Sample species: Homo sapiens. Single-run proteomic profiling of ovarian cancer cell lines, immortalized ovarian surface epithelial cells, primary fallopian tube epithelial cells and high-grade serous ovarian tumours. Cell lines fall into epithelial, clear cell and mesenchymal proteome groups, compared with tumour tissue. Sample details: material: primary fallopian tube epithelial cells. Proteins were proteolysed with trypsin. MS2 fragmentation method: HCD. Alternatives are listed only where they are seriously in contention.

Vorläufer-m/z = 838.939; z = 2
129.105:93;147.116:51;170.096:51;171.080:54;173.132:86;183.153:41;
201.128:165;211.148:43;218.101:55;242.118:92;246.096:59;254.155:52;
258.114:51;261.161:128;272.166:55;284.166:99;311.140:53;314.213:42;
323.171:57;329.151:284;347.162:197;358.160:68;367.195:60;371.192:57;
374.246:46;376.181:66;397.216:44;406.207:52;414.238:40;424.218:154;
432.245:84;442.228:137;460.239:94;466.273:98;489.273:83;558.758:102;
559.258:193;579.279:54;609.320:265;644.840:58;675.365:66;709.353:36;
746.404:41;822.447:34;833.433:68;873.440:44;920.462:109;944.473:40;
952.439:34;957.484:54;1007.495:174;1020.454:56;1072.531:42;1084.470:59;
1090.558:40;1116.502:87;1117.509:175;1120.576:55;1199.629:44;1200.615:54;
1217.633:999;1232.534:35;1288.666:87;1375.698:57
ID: ISTSAPLSSSASVLDNK
Assignment confidence: confident, 99%
Other contenders: nothing close
Formula: C70H121N19O28 | Calculated mass: 1675.8628 Da | Share of listed intensity explained: 42% | Cleavages seen: 10 of 16 | Organism: Homo sapiens | Neutral mass: 1675.863 Da
Assignments: 371.192 is b4-18, 376.181 is y3, 432.245 is a5, 442.228 is b5-18, 460.239 is b5, 609.320 is y12^2+, 644.840 is y13^2+, 675.365 is y6, 746.404 is y7, 833.433 is y8, 920.462 is y9, 1007.495 is y10, 1120.576 is y11, 1199.629 is y12-18, 1200.615 is y12-17, 1217.633 is y12, 1288.666 is y13, 1375.698 is y14